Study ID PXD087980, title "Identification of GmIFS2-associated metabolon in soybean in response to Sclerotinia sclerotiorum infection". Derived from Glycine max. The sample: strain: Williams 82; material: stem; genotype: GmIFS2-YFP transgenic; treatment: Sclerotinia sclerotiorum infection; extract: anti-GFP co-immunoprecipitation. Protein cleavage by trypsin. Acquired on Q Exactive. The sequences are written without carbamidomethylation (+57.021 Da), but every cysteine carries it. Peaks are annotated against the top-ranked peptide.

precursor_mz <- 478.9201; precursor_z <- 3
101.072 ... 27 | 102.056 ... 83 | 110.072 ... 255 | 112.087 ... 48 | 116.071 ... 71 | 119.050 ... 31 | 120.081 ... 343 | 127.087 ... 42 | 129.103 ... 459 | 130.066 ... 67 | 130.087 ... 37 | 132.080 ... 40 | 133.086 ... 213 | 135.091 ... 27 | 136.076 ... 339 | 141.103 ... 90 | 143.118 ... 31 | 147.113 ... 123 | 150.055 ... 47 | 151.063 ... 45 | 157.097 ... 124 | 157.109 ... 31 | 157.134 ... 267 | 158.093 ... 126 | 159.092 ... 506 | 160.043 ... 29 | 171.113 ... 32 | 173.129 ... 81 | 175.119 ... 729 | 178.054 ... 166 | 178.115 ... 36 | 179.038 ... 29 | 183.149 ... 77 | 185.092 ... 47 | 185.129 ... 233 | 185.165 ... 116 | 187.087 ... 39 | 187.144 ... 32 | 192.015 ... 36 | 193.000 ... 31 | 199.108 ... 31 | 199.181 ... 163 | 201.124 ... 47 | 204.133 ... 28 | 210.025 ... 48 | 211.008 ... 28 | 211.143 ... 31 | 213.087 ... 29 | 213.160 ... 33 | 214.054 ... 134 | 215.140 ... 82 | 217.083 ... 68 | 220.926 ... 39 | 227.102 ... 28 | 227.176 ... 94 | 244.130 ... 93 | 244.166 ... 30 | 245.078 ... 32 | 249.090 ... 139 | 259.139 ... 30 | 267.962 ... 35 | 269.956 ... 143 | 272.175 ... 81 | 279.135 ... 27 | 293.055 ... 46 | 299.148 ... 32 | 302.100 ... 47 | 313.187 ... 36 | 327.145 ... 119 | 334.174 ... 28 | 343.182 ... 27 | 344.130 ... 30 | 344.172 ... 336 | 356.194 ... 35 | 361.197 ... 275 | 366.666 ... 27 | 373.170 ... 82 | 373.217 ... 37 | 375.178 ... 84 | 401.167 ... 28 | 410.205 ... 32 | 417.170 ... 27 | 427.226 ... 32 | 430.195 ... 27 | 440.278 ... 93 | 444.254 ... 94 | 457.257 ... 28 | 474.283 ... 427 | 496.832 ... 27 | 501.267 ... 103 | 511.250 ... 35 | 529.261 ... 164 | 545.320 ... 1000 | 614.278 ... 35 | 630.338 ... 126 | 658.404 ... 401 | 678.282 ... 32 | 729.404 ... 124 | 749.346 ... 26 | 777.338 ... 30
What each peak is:
175.119: y1
361.197: y2
474.283: y3
545.320: y4
658.404: y5
249.090: b2
678.282: b6
157.109: y1-H2O
158.093: y1-NH3
344.172: y2-NH3
457.257: y3-NH3
185.092: b2-CH4SO
313.187: b3-CH4SO
614.278: b6-CH4SO
529.261: b10-NH3++
302.100: internal DEG
373.170: internal KDE
401.167: internal DEGV
430.195: internal KDEG
102.056: imm(E)
112.087: imm(R-NH3)
159.092: imm(W)
Interpretation: TM(+15.99)KDEGVIALWR
How sure: 99%
Monoisotopic mass: 1433.7337 Da
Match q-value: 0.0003
Stretches of unproven order: T1-M2, K3-G6